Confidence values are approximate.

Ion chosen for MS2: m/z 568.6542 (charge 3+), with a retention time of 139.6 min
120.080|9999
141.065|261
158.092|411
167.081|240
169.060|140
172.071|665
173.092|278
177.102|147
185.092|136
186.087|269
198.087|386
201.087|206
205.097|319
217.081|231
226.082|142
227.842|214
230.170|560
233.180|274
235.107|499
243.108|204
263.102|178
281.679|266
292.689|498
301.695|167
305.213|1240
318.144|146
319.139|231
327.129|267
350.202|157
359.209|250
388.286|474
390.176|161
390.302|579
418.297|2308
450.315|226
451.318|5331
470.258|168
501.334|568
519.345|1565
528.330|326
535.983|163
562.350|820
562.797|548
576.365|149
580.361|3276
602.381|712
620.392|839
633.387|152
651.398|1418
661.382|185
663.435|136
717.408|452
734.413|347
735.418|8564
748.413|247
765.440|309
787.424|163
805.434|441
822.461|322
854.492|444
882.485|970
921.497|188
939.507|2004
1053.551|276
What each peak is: 120.080 [imm F] | 735.418 [b4+] | 451.318 [y1+] | 580.361 [y2+] | 418.297 [b1+] | 939.507 [b6+] | 519.345 [b2+] | 651.398 [y3+] | 305.213 [intact tag] | 882.485 [b5+] | 620.392 [b3+] | 562.350 [y2-H2O+] | 602.381 [b3-H2O+] | 172.071 [int. GN] | 390.302 [a1+] | 501.334 [b2-H2O+] | 235.107 [int. DF-CO] | 717.408 [b4-H2O+] | 854.492 [a5+] | 805.434 [y5-NH3+] | 158.092 [int. NA-CO] | 822.461 [y5+] | 205.097 [int. FG] | 765.440 [y4+] | 173.092 [int. AE-CO] | 1053.551 [b7+] | 186.087 [int. NA] | 281.679 [y2-H2O++] | 748.413 [y4-NH3+] | 319.139 [int. FGN] | 217.081 [int. TD] | 201.087 [int. AE] | 243.108 [int. GNA] | 921.497 [b6-H2O+] | 263.102 [int. DF] | 390.176 [int. FGNA] | 633.387 [y3-H2O+] | 177.102 [int. FG-CO]
Peptide matches:
- [TMTpro]-LTTDFGNAEK[TMTpro] [very strong, 99%]
Calculated mass: 1702.9387 Da | Backbone bonds with an ion: 9 of 9 | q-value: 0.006 | Species: Homo sapiens | Observed mass: 1702.941 Da

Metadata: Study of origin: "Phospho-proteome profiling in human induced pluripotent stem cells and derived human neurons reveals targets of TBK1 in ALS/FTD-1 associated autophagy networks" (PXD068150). Species: Homo sapiens. Proteins were cut into peptides with trypsin. Fragmentation by HCD.